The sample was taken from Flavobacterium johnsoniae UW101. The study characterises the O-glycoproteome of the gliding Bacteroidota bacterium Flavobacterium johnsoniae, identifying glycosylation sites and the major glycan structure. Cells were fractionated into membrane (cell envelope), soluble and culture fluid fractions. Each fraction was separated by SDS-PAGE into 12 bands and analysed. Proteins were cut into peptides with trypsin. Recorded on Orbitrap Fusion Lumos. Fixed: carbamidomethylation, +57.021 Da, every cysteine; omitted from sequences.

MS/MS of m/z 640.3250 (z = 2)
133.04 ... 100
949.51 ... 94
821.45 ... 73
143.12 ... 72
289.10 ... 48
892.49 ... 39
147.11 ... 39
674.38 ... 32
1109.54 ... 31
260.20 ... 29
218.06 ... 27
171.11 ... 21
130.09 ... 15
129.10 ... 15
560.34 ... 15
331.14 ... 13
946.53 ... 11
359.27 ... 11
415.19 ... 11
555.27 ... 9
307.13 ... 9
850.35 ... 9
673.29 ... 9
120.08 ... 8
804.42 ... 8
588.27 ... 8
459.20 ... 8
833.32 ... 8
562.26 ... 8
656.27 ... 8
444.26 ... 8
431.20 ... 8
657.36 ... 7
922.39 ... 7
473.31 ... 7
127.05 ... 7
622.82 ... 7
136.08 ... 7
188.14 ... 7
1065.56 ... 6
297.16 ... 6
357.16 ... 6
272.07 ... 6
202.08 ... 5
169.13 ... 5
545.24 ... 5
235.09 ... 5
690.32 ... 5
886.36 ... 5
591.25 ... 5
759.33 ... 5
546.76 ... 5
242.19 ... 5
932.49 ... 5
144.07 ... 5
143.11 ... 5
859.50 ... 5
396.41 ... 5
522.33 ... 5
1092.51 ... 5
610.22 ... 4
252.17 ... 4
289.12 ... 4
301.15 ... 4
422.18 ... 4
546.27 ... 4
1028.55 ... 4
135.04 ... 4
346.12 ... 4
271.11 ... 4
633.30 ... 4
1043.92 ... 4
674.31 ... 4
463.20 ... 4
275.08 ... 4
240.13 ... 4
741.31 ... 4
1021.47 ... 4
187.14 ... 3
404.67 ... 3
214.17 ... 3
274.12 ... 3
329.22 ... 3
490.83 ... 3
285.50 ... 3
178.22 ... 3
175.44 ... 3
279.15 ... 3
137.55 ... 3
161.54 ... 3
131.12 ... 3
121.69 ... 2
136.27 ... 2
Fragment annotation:
  120.08 imm F
  129.10 y1-18
  130.09 y1-17
  133.04 imm C(cam)
  143.12 a2
  147.11 y1
  171.11 b2
  202.08 int(NS)
  218.06 int(CG)
  242.19 y2-18
  260.20 y2
  274.12 int(LC)
  289.10 int(CGA)
  301.15 int(SNV)
  331.14 b3
  359.27 y3
  415.19 int(NSNV)
  431.20 a5
  459.20 b5
  463.20 int(FNSN)
  473.31 y4
  546.27 y10-18^2
  546.76 y10-17^2
  555.27 y10^2
  560.34 y5
  657.36 y6-17
  674.38 y6
  804.42 y7-17
  821.45 y7
  892.49 y8
  932.49 y9-17
  949.51 y9
  1092.51 y10-17
  1109.54 y10
Match: GLCGAFNSNVIK
Reliability: confident, 99%
Molecular formula: C55H90N16O17S
Calculated monoisotopic mass: 1278.6391 Da
Mass error: -2.8 ppm
Share of listed intensity explained: 72%
Bonds covered: 10 of 11
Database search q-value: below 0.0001
Precursor neutral mass: 1278.635 Da
Order not shown by the fragments: G1-L2